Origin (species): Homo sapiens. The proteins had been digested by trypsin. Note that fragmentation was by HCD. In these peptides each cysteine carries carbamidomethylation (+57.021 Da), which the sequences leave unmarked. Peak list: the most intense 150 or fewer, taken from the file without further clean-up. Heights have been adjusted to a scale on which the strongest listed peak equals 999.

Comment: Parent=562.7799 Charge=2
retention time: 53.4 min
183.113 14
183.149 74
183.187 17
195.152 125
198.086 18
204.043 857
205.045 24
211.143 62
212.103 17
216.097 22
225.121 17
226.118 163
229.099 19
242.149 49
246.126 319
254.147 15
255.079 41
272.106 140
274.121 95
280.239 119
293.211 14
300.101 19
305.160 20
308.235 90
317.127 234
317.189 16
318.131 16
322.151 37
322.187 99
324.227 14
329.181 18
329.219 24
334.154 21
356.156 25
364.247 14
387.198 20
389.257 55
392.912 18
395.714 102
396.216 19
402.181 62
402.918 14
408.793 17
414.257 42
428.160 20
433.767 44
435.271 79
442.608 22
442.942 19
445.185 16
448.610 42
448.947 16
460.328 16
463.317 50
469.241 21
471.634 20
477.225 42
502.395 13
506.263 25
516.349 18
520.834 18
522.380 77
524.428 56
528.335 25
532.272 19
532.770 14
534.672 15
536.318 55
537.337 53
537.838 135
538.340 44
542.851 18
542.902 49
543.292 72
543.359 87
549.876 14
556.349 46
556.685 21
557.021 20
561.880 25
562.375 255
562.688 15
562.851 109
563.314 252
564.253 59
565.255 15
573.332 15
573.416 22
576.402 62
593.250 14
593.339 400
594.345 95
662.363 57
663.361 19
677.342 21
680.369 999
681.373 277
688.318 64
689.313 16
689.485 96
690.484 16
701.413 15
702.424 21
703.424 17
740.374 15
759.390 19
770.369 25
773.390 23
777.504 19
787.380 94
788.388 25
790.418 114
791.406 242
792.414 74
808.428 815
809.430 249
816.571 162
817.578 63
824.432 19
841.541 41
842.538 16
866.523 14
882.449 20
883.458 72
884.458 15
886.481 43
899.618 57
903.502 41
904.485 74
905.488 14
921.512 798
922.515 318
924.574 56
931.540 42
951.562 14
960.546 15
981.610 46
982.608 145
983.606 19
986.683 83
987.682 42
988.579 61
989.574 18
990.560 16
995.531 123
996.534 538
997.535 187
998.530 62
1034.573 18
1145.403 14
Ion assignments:
- internal-QS-H2O, 198.09
- b1, 204.04
- b1 isotope, 205.05
- internal-QS, 216.10
- internal-LQ, 242.15
- y2-NH3, 305.16
- b2, 317.13
- b2 isotope, 318.13
- y2, 322.19
- internal-LQS, 329.18
- y7-H2O 2+, 395.71
- y7-H2O 2+ isotope, 396.22
- b3-NH3, 428.16
- y3, 435.27
- b3, 445.19
- y4, 536.32
- y5, 593.34
- y5 isotope, 594.35
- y6-H2O, 662.36
- y6-H2O isotope, 663.36
- y6, 680.37
- y6 isotope, 681.37
- y7-H2O, 790.42
- y7-NH3, 791.41
- y7-NH3 isotope, 792.41
- y7, 808.43
- y7 isotope, 809.43
- y8-H2O, 903.50
- y8-NH3, 904.49
- y8-NH3 isotope, 905.49
- y8, 921.51
- y8 isotope, 922.52
Sequence: (carb)-CLQSGTLFR
Conf.: confident, 99%
Modified residues: carbamylation on the N-terminus
Chemical formula: C47H77N15O15S
Precursor mass error: +0.7 ppm
Intensity explained: 50%
Bonds covered: 7 of 8
Protein match: Calpain-1 catalytic subunit (CAPN1, P07384)
Residues: 49-57
Species: Homo sapiens
Measured neutral mass: 1123.545 Da
Order not fixed by the main ion series: F8-R9